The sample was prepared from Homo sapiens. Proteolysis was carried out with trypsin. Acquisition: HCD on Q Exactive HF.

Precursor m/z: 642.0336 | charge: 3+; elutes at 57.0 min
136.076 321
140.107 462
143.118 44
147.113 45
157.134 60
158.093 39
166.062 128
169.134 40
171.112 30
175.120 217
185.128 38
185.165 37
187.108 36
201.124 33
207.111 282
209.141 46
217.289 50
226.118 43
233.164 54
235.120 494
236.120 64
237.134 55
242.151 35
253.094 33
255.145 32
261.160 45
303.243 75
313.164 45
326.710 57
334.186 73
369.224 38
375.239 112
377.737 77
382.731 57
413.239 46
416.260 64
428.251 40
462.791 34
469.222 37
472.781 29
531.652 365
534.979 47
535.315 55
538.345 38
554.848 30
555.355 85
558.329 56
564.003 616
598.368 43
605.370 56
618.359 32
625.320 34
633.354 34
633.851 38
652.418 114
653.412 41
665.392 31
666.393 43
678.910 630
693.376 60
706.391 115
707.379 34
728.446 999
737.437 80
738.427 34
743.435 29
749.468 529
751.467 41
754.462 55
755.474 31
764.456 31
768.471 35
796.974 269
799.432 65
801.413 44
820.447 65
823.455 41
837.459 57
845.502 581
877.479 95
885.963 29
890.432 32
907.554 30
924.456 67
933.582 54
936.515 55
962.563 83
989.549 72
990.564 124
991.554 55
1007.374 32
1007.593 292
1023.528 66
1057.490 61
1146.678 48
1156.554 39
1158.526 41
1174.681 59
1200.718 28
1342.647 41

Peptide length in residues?
Number of residues: 16.

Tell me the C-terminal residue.
It is arginine (R).

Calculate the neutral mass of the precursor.
First m/z − 1.00728, then × 3: 1923.079 Da.

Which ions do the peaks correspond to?
y12^2 728.446, y11^2 678.910, y14^3 564.003, y14^2 845.502, y13^3 531.652, Imm-Y 136.076, a2 207.111, y13^2 796.974, y1 175.120, y6-NH3 737.437, y6^2 377.737, int PHV 334.186, y10^2 605.370, y6 754.462, y1-NH3 158.093, y6-NH3^2 369.224, b4 469.222, y8^2 462.791, y15^3 618.359, y9^2 554.848, y8-NH3 907.554

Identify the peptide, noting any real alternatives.
AYPHVFTK[Propionyl]GIPNVLRR (90%)